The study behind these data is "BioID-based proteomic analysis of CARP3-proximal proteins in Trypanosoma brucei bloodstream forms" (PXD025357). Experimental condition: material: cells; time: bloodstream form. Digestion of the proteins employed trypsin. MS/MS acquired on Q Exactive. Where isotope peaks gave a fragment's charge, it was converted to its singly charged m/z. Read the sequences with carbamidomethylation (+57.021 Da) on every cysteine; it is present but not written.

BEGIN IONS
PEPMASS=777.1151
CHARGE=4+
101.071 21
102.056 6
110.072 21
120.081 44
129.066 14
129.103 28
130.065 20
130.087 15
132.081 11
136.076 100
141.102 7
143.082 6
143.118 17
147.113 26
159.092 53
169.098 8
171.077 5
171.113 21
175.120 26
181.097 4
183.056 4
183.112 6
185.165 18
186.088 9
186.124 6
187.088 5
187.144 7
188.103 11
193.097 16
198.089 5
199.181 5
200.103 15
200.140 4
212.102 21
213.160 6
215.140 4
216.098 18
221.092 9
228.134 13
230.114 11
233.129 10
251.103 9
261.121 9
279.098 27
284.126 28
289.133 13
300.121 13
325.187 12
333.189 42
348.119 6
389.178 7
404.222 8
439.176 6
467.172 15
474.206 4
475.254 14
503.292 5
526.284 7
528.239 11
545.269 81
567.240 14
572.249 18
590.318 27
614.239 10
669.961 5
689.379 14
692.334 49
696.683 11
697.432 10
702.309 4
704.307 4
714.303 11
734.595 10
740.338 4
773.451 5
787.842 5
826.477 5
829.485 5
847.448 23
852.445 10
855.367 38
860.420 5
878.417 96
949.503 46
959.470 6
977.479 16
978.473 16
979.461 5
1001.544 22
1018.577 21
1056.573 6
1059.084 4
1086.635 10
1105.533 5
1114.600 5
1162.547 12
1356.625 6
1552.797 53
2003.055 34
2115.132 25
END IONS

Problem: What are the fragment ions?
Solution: 101.07 [Imm-Q] | 102.06 [Imm-E] | 120.08 [Imm-F] | 159.09 [Imm-W] | 175.12 [y1] | 216.10 [y4-NH3^2] | 284.13 [internal PAD] | 289.13 [b2] | 300.12 [internal PDS] | 333.19 [y3] | 528.24 [y5-NH3] | 545.27 [y5] | 567.24 [internal PADPAD] | 572.25 [b5] | 692.33 [y6] | 714.30 [b14^2] | 740.34 [b7] | 787.84 [b15^2] | 855.37 [b8] | 860.42 [y7-H2O] | 878.42 [y7] | 959.47 [y8-H2O] | 977.48 [y8] | 1105.53 [y9] | 1162.55 [y10]

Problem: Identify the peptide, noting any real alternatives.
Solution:
  CKPADPADPTSSEAFVAQAGQVWFPDSAR, 0.99